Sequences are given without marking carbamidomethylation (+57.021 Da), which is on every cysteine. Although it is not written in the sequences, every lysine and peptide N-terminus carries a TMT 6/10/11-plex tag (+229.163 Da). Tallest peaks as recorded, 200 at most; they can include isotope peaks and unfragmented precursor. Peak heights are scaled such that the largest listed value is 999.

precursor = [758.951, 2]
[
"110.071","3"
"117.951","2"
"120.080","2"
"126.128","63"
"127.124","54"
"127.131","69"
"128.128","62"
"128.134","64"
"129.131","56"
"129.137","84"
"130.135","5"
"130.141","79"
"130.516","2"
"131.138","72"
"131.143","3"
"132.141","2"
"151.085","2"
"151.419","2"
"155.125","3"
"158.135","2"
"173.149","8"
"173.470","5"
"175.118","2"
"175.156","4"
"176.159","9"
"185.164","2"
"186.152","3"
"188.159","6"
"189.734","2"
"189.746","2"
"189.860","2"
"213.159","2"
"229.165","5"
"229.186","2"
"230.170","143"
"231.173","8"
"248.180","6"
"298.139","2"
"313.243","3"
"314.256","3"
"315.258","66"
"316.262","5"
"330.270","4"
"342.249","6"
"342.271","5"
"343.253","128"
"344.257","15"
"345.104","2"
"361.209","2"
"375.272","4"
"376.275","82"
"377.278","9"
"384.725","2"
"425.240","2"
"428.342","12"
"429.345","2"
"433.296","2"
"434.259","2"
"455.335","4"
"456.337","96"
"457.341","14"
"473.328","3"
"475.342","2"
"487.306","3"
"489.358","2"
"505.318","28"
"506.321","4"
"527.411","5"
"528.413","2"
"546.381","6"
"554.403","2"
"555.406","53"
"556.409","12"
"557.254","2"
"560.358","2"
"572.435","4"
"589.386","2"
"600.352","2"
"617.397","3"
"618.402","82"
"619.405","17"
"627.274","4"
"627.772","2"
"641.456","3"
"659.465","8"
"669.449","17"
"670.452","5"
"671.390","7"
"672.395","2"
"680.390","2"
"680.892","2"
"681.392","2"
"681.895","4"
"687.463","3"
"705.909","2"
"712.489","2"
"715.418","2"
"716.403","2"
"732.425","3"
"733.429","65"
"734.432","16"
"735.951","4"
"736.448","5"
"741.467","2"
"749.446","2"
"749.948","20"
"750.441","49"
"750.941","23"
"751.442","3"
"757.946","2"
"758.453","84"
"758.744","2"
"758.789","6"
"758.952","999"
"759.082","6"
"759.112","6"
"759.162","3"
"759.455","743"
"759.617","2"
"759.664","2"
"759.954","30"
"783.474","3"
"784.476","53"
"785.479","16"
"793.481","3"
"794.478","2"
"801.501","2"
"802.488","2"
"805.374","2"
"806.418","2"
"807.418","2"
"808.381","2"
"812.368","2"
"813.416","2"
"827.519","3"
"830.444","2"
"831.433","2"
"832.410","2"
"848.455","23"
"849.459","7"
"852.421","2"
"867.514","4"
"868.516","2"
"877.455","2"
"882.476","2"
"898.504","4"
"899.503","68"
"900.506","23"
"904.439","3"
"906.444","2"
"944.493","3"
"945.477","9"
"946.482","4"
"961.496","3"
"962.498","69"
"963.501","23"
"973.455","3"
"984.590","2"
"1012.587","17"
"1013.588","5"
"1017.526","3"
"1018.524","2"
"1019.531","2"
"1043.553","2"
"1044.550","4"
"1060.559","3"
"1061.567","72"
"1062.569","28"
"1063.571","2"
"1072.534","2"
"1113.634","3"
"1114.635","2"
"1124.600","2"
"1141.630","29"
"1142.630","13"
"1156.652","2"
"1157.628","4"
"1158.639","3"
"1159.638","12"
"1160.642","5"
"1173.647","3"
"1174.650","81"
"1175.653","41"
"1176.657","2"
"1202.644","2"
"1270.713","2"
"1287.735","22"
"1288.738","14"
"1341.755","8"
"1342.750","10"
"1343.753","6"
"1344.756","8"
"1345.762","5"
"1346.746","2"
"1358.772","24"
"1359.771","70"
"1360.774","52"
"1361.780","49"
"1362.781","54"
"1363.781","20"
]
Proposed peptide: IIVNDDLEK [99%]
Monoisotopic mass: 1515.8914 Da
Share of listed intensity explained: 68%
Bond coverage: 8 of 8
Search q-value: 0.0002
From protein: Guanylate kinase (CTHT_0035690, G0S705)
Position in protein: 172-180
Precursor neutral mass: 1515.887 Da
Order not shown by the fragments: none
Matched peaks:
* 126.128 = reporter ion
* 127.124 = reporter ion
* 127.131 = reporter ion
* 128.128 = reporter ion
* 128.134 = reporter ion
* 129.131 = reporter ion
* 129.137 = reporter ion
* 130.135 = reporter ion
* 130.141 = reporter ion
* 131.138 = reporter ion
* 131.143 = reporter ion
* 132.141 = reporter ion iso1
* 185.164 = int(IV-CO)
* 213.159 = int(IV)
* 230.170 = tag ion
* 231.173 = tag ion iso1
* 315.258 = a1
* 316.262 = a1 iso1
* 343.253 = b1
* 344.257 = b1 iso1
* 345.104 = int(NDD)
* 376.275 = y1
* 377.278 = y1 iso1
* 428.342 = a2
* 429.345 = a2 iso1
* 456.337 = b2
* 457.341 = b2 iso1
* 487.306 = y2-H2O
* 505.318 = y2
* 506.321 = y2 iso1
* 527.411 = a3
* 528.413 = a3 iso1
* 555.406 = b3
* 556.409 = b3 iso1
* 618.402 = y3
* 619.405 = y3 iso1
* 641.456 = a4
* 669.449 = b4
* 670.452 = b4 iso1
* 715.418 = y4-H2O
* 716.403 = y4-NH3
* 733.429 = y4
* 734.432 = y4 iso1
* 749.948 = precursor-H2O++
* 750.441 = precursor-NH3++
* 750.941 = precursor-NH3++ iso1
* 751.442 = precursor-NH3++ iso2
* 758.952 = precursor++
* 784.476 = b5
* 785.479 = b5 iso1
* 830.444 = y5-H2O
* 831.433 = y5-NH3
* 848.455 = y5
* 849.459 = y5 iso1
* 882.476 = b6-NH3
* 899.503 = b6
* 900.506 = b6 iso1
* 944.493 = y6-H2O
* 945.477 = y6-NH3
* 946.482 = y6-NH3 iso1
* 962.498 = y6
* 963.501 = y6 iso1
* 984.590 = a7
* 1012.587 = b7
* 1013.588 = b7 iso1
* 1043.553 = y7-H2O
* 1044.550 = y7-NH3
* 1061.567 = y7
* 1062.569 = y7 iso1
* 1063.571 = y7 iso2
* 1113.634 = a8
* 1114.635 = a8 iso1
* 1124.600 = b8-NH3
* 1141.630 = b8
* 1142.630 = b8 iso1
* 1157.628 = y8-NH3
* 1158.639 = y8-NH3 iso1
* 1174.650 = y8
* 1175.653 = y8 iso1
* 1176.657 = y8 iso2

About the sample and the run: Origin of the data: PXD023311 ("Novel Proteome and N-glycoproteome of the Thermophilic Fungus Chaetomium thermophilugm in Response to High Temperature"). The sample was obtained from Thermochaetoides thermophila. Conditions of this sample: strain: CGMCC 3.17990; material: mycelium; medium: CCM medium; time: 3 days growth; temperature: 30, 50 and 55 °C mixed in one TMT set; fraction: 10. The peptides result from digestion with trypsin. Recorded with HCD fragmentation (instrument: Q Exactive Plus).